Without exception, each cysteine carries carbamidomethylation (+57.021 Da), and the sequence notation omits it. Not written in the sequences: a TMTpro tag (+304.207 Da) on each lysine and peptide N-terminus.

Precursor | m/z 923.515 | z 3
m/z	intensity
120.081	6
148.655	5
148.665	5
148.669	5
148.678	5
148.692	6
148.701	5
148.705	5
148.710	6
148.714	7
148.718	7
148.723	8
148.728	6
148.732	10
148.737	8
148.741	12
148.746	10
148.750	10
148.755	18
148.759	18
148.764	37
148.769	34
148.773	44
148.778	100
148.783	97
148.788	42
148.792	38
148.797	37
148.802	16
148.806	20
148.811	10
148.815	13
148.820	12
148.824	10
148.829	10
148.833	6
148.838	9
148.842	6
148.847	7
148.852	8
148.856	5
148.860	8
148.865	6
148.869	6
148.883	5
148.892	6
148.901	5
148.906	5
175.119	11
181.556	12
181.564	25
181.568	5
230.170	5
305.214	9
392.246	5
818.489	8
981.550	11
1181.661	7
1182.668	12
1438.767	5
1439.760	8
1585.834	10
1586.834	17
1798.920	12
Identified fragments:
| m/z | ion |
|---|---|
| 120.081 | imm F |
| 175.119 | y1 |
| 305.214 | whole tag |
| 392.246 | b1 |
| 818.489 | y8 |
| 981.550 | y9 |
| 1181.661 | y11 |
| 1438.767 | y14 |
| 1439.760 | y14 isotope |
| 1585.834 | y15 |
| 1586.834 | y15 isotope |
Match: SFKPDFGAESIYGGFLLGVR, 0.90
Chemical formula: C118[13C]14H200N26[15N]4O34; Theoretical neutral mass: 2767.5194 Da; Backbone bonds with an ion: 7 of 19; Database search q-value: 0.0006; Species: Homo sapiens; Measured neutral mass: 2767.523 Da; Order taken from the database: F2-D5, G7-E9, S10-I11, G13-V19

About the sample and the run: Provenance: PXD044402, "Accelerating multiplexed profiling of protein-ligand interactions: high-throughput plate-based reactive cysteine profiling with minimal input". In terms of species, the sample is from Homo sapiens. Sample conditions: strain: HEK293T; material: cell lysate; extract: DBIA-labelled cysteine peptides, streptavidin enrichment. Protein cleavage by trypsin. Fragmentation: HCD; instrument: Orbitrap Eclipse.